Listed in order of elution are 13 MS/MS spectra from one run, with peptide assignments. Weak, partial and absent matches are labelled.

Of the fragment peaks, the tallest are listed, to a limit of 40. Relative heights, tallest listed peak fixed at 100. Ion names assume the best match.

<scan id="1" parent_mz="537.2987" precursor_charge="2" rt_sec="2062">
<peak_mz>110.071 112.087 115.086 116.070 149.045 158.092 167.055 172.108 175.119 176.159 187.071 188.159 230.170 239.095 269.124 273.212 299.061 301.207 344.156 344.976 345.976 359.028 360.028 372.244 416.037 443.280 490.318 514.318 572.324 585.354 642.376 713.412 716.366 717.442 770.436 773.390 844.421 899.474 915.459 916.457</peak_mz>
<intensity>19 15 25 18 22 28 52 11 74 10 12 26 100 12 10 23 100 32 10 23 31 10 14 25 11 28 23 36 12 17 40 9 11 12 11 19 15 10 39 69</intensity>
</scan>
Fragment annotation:
m/z 175.119: y1+
m/z 773.390: y9+
m/z 301.207: b1+
m/z 372.244: b2+
m/z 443.280: b3+
m/z 514.318: b4+
m/z 585.354: b5+
m/z 642.376: b6+
m/z 713.412: b7+
m/z 770.436: b8+
m/z 899.474: b9+
m/z 158.092: y1-NH3+
m/z 344.156: y3-NH3+
m/z 273.212: a1+
m/z 112.087: Imm-R-NH3
m/z 230.170: cleaved tag
Best hit: (+229.16)-AAAAAGAGER (high, 99%)
Formula: C41[13C]4H77N14[15N]O15
Calculated monoisotopic mass: 1072.5828 Da
Bonds covered: 9 of 9
Peptide ends: one end was not made by the enzyme

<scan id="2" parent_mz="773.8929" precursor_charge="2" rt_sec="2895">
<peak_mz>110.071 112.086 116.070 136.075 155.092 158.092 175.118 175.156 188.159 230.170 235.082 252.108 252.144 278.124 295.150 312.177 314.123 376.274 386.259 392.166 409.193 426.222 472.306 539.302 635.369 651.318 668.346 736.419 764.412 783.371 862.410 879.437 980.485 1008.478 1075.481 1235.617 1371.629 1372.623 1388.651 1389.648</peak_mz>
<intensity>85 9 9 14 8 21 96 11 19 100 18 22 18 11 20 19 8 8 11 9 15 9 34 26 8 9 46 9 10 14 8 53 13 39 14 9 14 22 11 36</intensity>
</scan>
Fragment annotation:
m/z 175.118: y1+
m/z 312.177: y2+
m/z 426.222: y3+
m/z 539.302: y4+
m/z 668.346: y5+
m/z 783.371: y6+
m/z 1075.481: y8+
m/z 472.306: b2+
m/z 635.369: b3+
m/z 764.412: b4+
m/z 879.437: b5+
m/z 1008.478: b6+
m/z 1235.617: b8+
m/z 158.092: y1-NH3+
m/z 295.150: y2-NH3+
m/z 409.193: y3-NH3+
m/z 651.318: y5-NH3+
m/z 862.410: b5-NH3+
m/z 736.419: a4+
m/z 980.485: a6+
m/z 252.108: internal NH
m/z 110.071: Imm-H
m/z 112.086: Imm-R-NH3
m/z 136.075: Imm-Y
m/z 230.170: cleaved tag
Best hit: NK(+229.16)YEDEINHR (high, 99%)
Formula: C63[13C]4H104N19[15N]O22
Calculated monoisotopic mass: 1545.7739 Da
Bonds covered: 8 of 9

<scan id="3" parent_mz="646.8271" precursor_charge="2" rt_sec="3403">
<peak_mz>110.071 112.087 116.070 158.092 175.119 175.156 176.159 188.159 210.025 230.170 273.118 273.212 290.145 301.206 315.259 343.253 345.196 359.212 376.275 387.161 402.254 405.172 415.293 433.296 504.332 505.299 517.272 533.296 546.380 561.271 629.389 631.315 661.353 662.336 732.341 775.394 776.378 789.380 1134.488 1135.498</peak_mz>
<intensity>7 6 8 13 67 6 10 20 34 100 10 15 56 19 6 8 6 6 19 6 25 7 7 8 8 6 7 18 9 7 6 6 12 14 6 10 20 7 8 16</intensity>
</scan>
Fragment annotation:
m/z 175.119: y1+
m/z 290.145: y2+
m/z 517.272: y4+
m/z 631.315: y5+
m/z 301.206: b1+
m/z 402.254: b2+
m/z 533.296: b3+
m/z 662.336: b4+
m/z 776.378: b5+
m/z 158.092: y1-NH3+
m/z 273.118: y2-NH3+
m/z 387.161: y3-NH3+
m/z 273.212: a1+
m/z 505.299: a3+
m/z 112.087: Imm-R-NH3
m/z 230.170: cleaved tag
Best hit: (+229.16)-ATMQ(+0.98)NLNDR (low, 50%); or (+229.16)-ATMQNLN(+0.98)DR (very low, 30%); or (+229.16)-ATMQN(+0.98)LNDR (very low, 20%)
Too few site-determining ions to place the modification firmly.

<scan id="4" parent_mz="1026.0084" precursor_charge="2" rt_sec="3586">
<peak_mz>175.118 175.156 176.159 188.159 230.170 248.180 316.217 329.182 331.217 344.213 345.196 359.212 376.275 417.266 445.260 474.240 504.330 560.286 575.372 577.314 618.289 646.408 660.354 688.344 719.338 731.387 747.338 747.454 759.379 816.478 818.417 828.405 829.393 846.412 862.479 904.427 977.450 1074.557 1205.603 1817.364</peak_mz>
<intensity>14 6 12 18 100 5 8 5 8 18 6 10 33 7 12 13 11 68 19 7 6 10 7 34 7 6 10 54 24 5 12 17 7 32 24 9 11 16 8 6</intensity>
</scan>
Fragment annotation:
m/z 376.275: y1+
m/z 504.330: y2+
m/z 575.372: y3+
m/z 646.408: y4+
m/z 747.454: y5+
m/z 862.479: y6+
m/z 1074.557: y8+
m/z 1205.603: y9+
m/z 344.213: b1+
m/z 445.260: b2+
m/z 560.286: b3+
m/z 688.344: b4+
m/z 759.379: b5+
m/z 846.412: b6+
m/z 977.450: b7+
m/z 828.405: b6-H2O+
m/z 829.393: b6-NH3+
m/z 316.217: a1+
m/z 417.266: a2+
m/z 660.354: a4+
m/z 731.387: a5+
m/z 818.417: a6+
m/z 230.170: cleaved tag
Best hit: (+229.16)-NTDQASMPDN(+0.98)TAAQK(+229.16) (high, 99%)
Formula: C78[13C]8H141N21[15N]2O32S
Calculated monoisotopic mass: 2050.0043 Da
Bonds covered: 13 of 14

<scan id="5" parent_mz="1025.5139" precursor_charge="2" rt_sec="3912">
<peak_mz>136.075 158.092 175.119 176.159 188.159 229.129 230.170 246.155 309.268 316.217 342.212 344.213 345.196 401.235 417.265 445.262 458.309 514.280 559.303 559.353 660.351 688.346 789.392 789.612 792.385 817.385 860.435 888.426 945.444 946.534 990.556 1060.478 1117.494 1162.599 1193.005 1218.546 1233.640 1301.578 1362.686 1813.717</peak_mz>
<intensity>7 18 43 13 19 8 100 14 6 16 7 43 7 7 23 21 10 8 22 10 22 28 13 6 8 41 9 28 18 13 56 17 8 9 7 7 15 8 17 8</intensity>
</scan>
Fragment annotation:
m/z 175.119: y1+
m/z 246.155: y2+
m/z 458.309: y4+
m/z 559.353: y5+
m/z 990.556: y10+
m/z 1162.599: y12+
m/z 1233.640: y13+
m/z 1362.686: y14+
m/z 344.213: b1+
m/z 445.262: b2+
m/z 559.303: b3+
m/z 688.346: b4+
m/z 817.385: b5+
m/z 888.426: b6+
m/z 945.444: b7+
m/z 1060.478: b8+
m/z 1117.494: b9+
m/z 1218.546: b10+
m/z 158.092: y1-NH3+
m/z 229.129: y2-NH3+
m/z 342.212: y3-NH3+
m/z 1301.578: b11-H2O+
m/z 316.217: a1+
m/z 417.265: a2+
m/z 660.351: a4+
m/z 789.392: a5+
m/z 860.435: a6+
m/z 230.170: cleaved tag
Best hit: (+229.16)-NTNEEAGDGTTTATVLAR (high, 99%)
Formula: C80[13C]4H141N24[15N]O34
Calculated monoisotopic mass: 2049.0177 Da
Bonds covered: 14 of 17
Peptide ends: one end was not made by the enzyme

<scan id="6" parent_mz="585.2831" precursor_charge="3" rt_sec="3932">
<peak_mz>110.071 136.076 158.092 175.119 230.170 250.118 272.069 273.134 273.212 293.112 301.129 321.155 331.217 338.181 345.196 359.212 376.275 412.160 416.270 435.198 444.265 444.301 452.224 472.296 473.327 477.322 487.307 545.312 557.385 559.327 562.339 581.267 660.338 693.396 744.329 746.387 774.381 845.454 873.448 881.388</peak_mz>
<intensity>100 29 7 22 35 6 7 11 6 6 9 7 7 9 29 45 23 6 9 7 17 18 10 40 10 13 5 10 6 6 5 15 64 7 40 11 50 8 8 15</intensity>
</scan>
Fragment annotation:
m/z 175.119: y1+
m/z 338.181: y2+
m/z 452.224: y3+
m/z 581.267: y4+
m/z 744.329: y5+
m/z 881.388: y6+
m/z 345.196: b1+
m/z 444.265: b2+
m/z 545.312: b3+
m/z 660.338: b4+
m/z 774.381: b5+
m/z 873.448: b6+
m/z 158.092: y1-NH3+
m/z 321.155: y2-NH3+
m/z 435.198: y3-NH3+
m/z 416.270: a2+
m/z 746.387: a5+
m/z 845.454: a6+
m/z 273.134: internal HY-CO
m/z 293.112: internal YE
m/z 301.129: internal HY
m/z 110.071: Imm-H
m/z 136.076: Imm-Y
m/z 230.170: cleaved tag
Best hit: (+229.16)-DVTN(+0.98)NVHYENYR (fairly high, 95%)
Formula: C73[13C]4H113N20[15N]O26
Calculated monoisotopic mass: 1752.8270 Da
Bonds covered: 11 of 11

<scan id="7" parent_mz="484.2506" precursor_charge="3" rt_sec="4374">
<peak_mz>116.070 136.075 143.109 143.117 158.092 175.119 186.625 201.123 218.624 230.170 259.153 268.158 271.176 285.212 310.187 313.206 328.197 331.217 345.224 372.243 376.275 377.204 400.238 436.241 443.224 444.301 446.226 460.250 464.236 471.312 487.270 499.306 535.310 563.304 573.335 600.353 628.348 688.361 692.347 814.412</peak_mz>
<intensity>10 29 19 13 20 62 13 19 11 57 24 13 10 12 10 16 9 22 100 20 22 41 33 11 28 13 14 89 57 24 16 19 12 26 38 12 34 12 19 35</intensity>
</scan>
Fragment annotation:
m/z 175.119: y1+
m/z 345.224: y3+
m/z 460.250: y4+
m/z 573.335: y5+
m/z 688.361: y6+
m/z 377.204: b1+
m/z 464.236: b2+
m/z 563.304: b3+
m/z 692.347: b4+
m/z 158.092: y1-NH3+
m/z 271.176: y2-NH3+
m/z 328.197: y3-NH3+
m/z 443.224: y4-NH3+
m/z 400.238: b2-CH4SO+
m/z 446.226: b2-H2O+
m/z 499.306: b3-CH4SO+
m/z 628.348: b4-CH4SO+
m/z 814.412: b6-CH4SO+
m/z 436.241: a2+
m/z 535.310: a3+
m/z 230.170: cleaved tag
Best hit: (+229.16)-M(+15.99)SVEADIN(+0.98)GLR (high, 99%)
Formula: C57[13C]4H104N15[15N]O22S
Calculated monoisotopic mass: 1449.7336 Da
Bonds covered: 9 of 10

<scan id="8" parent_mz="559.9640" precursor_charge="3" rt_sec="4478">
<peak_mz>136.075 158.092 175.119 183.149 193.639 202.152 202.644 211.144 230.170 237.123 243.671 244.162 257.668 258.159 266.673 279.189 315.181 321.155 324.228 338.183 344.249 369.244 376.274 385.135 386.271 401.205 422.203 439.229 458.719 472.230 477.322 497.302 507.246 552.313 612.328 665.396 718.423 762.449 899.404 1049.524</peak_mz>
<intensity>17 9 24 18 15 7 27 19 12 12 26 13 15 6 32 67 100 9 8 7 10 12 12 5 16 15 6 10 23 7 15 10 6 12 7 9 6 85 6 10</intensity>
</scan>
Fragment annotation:
m/z 175.119: y1+
m/z 338.183: y2+
m/z 439.229: y3+
m/z 552.313: y4+
m/z 665.396: y5+
m/z 762.449: y6+
m/z 1049.524: y9+
m/z 386.271: b1+
m/z 193.639: b1++
m/z 257.668: b2++
m/z 315.181: b3++
m/z 401.205: b5++
m/z 458.719: b6++
m/z 507.246: b7++
m/z 158.092: y1-NH3+
m/z 321.155: y2-NH3+
m/z 422.203: y3-NH3+
m/z 497.302: b2-NH3+
m/z 612.328: b3-NH3+
m/z 899.404: b6-NH3+
m/z 183.149: internal PL-CO
m/z 211.144: internal PL
m/z 324.228: internal PLL
m/z 385.135: internal GDDP
m/z 136.075: Imm-Y
m/z 230.170: cleaved tag
Best hit: (+229.16)-RQN(+0.98)GDDPLLTYR (high, 99%)
Formula: C69[13C]4H117N20[15N]O24
Calculated monoisotopic mass: 1676.8685 Da
Bonds covered: 10 of 11

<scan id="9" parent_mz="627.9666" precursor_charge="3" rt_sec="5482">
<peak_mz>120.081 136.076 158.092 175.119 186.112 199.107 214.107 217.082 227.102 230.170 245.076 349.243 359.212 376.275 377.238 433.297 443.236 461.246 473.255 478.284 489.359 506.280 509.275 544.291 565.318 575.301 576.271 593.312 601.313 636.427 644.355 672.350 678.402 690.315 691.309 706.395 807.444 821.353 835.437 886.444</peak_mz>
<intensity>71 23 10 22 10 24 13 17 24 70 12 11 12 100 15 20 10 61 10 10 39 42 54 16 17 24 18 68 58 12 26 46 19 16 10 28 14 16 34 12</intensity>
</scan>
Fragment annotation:
m/z 175.119: y1+
m/z 461.246: y4+
m/z 576.271: y5+
m/z 690.315: y6+
m/z 821.353: y7+
m/z 377.238: b1+
m/z 506.280: b2+
m/z 593.312: b3+
m/z 706.395: b4+
m/z 835.437: b5+
m/z 158.092: y1-NH3+
m/z 443.236: y4-H2O+
m/z 575.301: b3-H2O+
m/z 349.243: a1+
m/z 478.284: a2+
m/z 565.318: a3+
m/z 678.402: a4+
m/z 807.444: a5+
m/z 199.107: internal EP-CO
m/z 217.082: internal ES
m/z 227.102: internal EP
m/z 120.081: Imm-F
m/z 230.170: cleaved tag
Best hit: (+229.16)-FESLEPEMNN(+0.98)QASR (high, 99%)
Formula: C76[13C]4H125N20[15N]O29S
Calculated monoisotopic mass: 1880.8777 Da
Bonds covered: 10 of 13

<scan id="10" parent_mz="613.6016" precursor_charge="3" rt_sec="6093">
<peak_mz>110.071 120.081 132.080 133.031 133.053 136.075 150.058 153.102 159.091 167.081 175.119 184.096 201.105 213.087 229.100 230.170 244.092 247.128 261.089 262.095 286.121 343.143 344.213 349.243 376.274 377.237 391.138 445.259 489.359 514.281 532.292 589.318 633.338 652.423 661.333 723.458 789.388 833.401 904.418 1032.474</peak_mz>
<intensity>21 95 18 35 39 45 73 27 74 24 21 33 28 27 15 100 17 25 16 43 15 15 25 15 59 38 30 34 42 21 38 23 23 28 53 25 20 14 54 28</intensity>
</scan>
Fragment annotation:
m/z 150.058: y1+
m/z 344.213: b1+
m/z 445.259: b2+
m/z 532.292: b3+
m/z 661.333: b4+
m/z 789.388: b5+
m/z 904.418: b6+
m/z 1032.474: b7+
m/z 261.089: y2-H2O+
m/z 514.281: b3-H2O+
m/z 633.338: a4+
m/z 286.121: internal PMG
m/z 343.143: internal PMGG
m/z 159.091: Imm-W
m/z 230.170: cleaved tag
Best hit: (+229.16)-NTSEQDQPMGGWEM (high, 99%)
Formula: C73[13C]4H116N19[15N]O28S2
Calculated monoisotopic mass: 1837.7814 Da
Bonds covered: 8 of 13
Peptide ends: one end was not made by the enzyme

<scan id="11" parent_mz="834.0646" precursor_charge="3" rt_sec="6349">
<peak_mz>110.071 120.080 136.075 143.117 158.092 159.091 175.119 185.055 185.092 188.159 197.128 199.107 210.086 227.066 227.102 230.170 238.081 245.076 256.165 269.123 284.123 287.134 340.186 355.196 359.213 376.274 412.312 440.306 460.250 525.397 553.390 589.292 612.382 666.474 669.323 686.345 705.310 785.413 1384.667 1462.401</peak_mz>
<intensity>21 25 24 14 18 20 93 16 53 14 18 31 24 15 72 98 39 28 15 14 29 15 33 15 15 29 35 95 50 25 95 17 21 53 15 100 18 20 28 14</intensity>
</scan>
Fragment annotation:
m/z 175.119: y1+
m/z 460.250: y4+
m/z 589.292: y5+
m/z 686.345: y6+
m/z 785.413: y7+
m/z 440.306: b2+
m/z 553.390: b3+
m/z 666.474: b4+
m/z 158.092: y1-NH3+
m/z 287.134: y2-NH3+
m/z 669.323: y6-NH3+
m/z 412.312: a2+
m/z 525.397: a3+
m/z 197.128: internal VP
m/z 199.107: internal PE-CO
m/z 227.066: internal ED-H2O
m/z 227.102: internal PE
m/z 245.076: internal ED
m/z 284.123: internal PEG
m/z 230.170: cleaved tag
Best hit: (+229.16)-PLILTEDDDEDDDVPEGVER (fairly high, 90%)
Formula: C102[13C]4H167N24[15N]O44
Calculated monoisotopic mass: 2499.1703 Da
Bonds covered: 8 of 19

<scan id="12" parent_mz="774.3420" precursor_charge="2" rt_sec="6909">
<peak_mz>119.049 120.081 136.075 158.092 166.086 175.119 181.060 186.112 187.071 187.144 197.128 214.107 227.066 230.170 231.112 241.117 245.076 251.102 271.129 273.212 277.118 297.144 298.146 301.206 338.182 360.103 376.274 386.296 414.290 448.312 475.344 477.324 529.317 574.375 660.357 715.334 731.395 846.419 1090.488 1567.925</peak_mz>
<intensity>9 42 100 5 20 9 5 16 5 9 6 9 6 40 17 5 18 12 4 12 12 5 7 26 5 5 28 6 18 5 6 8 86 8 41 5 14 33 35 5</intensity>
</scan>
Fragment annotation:
m/z 166.086: y1+
m/z 301.206: b1+
m/z 414.290: b2+
m/z 529.317: b3+
m/z 660.357: b4+
m/z 731.395: b5+
m/z 846.419: b6+
m/z 1090.488: b8+
m/z 277.118: y2-H2O+
m/z 273.212: a1+
m/z 386.296: a2+
m/z 187.071: internal AD
m/z 227.066: internal DE-H2O
m/z 245.076: internal DE
m/z 360.103: internal DED
m/z 120.081: Imm-F
m/z 136.075: Imm-Y
m/z 230.170: cleaved tag
Best hit: (+229.16)-AIDMADEDYEF (high, 99%)
Formula: C65[13C]4H99N12[15N]O25S
Calculated monoisotopic mass: 1546.6700 Da
Bonds covered: 8 of 10
Peptide ends: one end was not made by the enzyme

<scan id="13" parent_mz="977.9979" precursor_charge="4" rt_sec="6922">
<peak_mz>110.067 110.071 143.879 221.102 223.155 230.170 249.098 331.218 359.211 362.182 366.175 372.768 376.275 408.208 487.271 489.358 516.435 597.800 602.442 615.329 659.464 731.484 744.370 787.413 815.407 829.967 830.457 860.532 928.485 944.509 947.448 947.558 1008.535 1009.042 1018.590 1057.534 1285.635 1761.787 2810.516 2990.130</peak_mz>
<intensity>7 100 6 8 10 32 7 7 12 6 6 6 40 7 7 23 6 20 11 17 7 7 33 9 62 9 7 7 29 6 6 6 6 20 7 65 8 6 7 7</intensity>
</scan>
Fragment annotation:
m/z 376.275: y1+
m/z 489.358: y2+
m/z 602.442: y3+
m/z 731.484: y4+
m/z 860.532: y5+
m/z 947.558: y6+
m/z 1018.590: y7+
m/z 829.967: y12++
m/z 1008.535: y15++
m/z 359.211: b1+
m/z 487.271: b2+
m/z 615.329: b3+
m/z 744.370: b4+
m/z 815.407: b5+
m/z 928.485: b6+
m/z 1057.534: b7+
m/z 597.800: b8++
m/z 947.448: b14++
m/z 331.218: a1+
m/z 787.413: a5+
m/z 366.175: internal HID
m/z 110.071: Imm-H
m/z 230.170: cleaved tag
Best hit: (+229.16)-EQQEAIEHIDEVQN(+0.98)EIDRLNEQASEEILK(+229.16) (low, 45%); or (+229.16)-EQQEAIEHIDEVQNEIDRLN(+0.98)EQASEEILK(+229.16) (low, 40%); or (+229.16)-EQQEAIEHIDEVQNEIDRLNEQ(+0.98)ASEEILK(+229.16) (very low, 5%)
Too few site-determining ions to place the modification firmly.

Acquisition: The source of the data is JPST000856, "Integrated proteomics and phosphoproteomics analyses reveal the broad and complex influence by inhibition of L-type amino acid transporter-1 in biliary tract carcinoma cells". Species: Homo sapiens. Conditions of this sample: strain: KKU-213; material: biliary tract cancer cells; extract: whole proteome. The sample was digested using trypsin. Instrument: Q Exactive.